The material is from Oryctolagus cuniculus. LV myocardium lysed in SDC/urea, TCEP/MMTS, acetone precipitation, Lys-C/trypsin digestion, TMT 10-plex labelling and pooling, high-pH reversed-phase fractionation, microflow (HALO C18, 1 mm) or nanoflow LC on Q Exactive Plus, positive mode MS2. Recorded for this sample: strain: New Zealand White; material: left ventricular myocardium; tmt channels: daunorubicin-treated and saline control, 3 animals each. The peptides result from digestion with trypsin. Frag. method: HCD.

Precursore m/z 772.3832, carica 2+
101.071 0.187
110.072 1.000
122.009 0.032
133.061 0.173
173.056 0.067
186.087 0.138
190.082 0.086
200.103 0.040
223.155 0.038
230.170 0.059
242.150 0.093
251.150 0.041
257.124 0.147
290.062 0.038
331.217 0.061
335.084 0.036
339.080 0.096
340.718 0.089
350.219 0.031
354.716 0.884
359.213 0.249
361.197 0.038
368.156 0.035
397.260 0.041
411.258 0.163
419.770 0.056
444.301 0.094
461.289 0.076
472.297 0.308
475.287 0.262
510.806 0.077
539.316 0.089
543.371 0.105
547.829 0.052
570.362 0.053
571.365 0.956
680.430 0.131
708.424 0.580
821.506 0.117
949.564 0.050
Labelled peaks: 101.071 is Q immonium, 110.072 is H immonium, 133.061 is y1, 173.056 is y2-NH3, 186.087 is internal GQ, 190.082 is y2, 200.103 is internal QA, 223.155 is internal HL-CO, 230.170 is intact tag, 242.150 is internal LQ, 251.150 is internal HL, 257.124 is internal QAG, 331.217 is a1, 335.084 is internal GQC(+45.99), 339.080 is y3, 350.219 is internal IVH, 359.213 is b1, 444.301 is a2, 472.297 is b2, 475.287 is b6++, 510.806 is b7++, 539.316 is b8++, 543.371 is a3, 571.365 is b3, 680.430 is a4, 708.424 is b4, 821.506 is b5, 949.564 is b6
Candidate sequences:
  (+229.16)-EIVHLQAGQC(+45.99)GN: 50%
  (+229.16)-EIVHIQAGQC(+45.99)GN: 50%
I/L variants: identical fragment masses.
Measured neutral mass: 1542.752 Da